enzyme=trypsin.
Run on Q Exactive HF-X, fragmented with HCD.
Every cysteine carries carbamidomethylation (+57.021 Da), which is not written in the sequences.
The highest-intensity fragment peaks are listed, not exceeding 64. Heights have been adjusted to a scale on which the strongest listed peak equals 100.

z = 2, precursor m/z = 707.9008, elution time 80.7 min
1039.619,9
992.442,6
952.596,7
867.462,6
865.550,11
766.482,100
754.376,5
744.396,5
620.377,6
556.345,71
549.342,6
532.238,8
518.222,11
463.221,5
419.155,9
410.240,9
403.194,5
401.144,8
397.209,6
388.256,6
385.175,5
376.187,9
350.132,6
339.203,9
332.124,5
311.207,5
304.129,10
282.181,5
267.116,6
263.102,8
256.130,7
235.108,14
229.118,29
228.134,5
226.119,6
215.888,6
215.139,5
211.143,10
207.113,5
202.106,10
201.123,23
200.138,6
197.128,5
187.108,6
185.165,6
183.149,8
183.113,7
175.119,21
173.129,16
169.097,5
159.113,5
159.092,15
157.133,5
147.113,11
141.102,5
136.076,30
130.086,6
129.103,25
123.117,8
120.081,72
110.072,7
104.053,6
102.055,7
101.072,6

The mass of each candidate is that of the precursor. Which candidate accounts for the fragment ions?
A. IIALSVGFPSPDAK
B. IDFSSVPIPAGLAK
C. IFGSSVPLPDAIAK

B, i.e. IDFSSVPIPAGLAK.

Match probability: 0.99
Explained peaks: y8 766.482; imm. F 120.081; y6 556.345; b2 229.118; y1-H2O 129.103; a2 201.123; int. FS 235.108; y1 147.113; y9 865.550; int. PI 211.143; y11 1039.619; int. PAGLA 410.240; b3 376.187; int. IPAG 339.203; b5-H2O 532.238; int. DF 263.102; int. PI-CO 183.149; int. SV 187.108; int. DFS 350.132; y2-H2O 200.138; int. PIPAGL 549.342; y1-NH3 130.086; y4 388.256; int. PAG 226.119; int. VP 197.128; int. FS-CO 207.113; int. PA 169.097; int. IPA 282.181; b4 463.221; int. SV-CO 159.113; int. PA-CO 141.102; int. DFS-H2O 332.124